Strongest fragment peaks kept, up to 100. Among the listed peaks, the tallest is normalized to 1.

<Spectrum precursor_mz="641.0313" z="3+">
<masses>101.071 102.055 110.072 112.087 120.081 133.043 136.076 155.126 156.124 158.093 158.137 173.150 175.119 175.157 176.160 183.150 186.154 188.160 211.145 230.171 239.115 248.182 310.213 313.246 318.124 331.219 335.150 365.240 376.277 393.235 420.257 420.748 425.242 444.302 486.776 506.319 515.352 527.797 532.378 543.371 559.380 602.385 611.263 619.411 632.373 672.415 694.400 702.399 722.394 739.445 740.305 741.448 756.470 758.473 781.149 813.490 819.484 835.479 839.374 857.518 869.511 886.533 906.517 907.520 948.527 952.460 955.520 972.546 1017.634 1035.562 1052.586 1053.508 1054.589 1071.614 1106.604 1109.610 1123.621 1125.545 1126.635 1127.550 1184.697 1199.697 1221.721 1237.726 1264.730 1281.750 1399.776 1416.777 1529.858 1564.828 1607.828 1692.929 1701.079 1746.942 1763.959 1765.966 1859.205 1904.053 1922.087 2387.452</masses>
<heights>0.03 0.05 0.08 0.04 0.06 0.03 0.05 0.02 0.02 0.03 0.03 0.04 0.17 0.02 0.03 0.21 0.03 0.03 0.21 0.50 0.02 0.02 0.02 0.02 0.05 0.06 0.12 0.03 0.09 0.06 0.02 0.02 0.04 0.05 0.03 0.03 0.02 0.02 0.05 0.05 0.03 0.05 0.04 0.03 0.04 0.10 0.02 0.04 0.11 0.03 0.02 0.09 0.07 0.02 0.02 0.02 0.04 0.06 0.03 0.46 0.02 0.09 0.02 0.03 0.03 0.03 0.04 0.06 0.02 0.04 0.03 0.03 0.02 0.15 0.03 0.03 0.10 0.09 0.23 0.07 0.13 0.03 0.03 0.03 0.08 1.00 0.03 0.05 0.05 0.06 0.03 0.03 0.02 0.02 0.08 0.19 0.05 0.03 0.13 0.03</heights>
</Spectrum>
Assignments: 376.277 y1 +K(+229.16), 532.378 y2 +R, 758.473 y4 +PE, 886.533 y5 +Q, 1199.697 y8 +LAE, 393.235 b1 +(+229.16)-Y, 506.319 b2 +L, 722.394 b4 +SE, 835.479 b5 +L, 906.517 b6 +A, 1035.562 b7 +E, 515.352 y2-NH3, 741.448 y4-NH3, 869.511 y5-NH3, 365.240 a1, 694.400 a4, 101.071 immonium Q, 102.055 immonium E, 112.087 immonium R-NH3, 136.076 immonium Y, 230.171 intact tag
Leading candidate: (+229.16)-YLSELAEQPERK(+229.16)
Assignment confidence: highly likely
Mods: a TMT 6/10/11-plex tag on the N-terminus and a TMT 6/10/11-plex tag on K12; Formula: C80[13C]8H143N19[15N]2O26; Bonds covered: 9 of 11; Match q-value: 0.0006; From protein: Histone acetyltransferase KAT8 (KAT8, Q9H7Z6); Taxon: Homo sapiens; Neutral mass: 1920.072 Da; Stretches of unproven order: S3-E4, P9-E10

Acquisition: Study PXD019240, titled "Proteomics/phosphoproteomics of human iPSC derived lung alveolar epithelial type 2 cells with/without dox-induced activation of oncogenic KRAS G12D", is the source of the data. Organism of origin: Homo sapiens. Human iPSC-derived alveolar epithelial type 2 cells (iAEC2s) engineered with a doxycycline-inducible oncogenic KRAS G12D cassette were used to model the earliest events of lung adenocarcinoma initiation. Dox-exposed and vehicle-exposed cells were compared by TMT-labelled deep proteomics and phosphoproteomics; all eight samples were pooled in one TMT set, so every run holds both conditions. Digestion of the proteins employed trypsin. Note that the instrument was Q Exactive HF-X. The software merged each recognised isotope cluster into one peak at charge 1.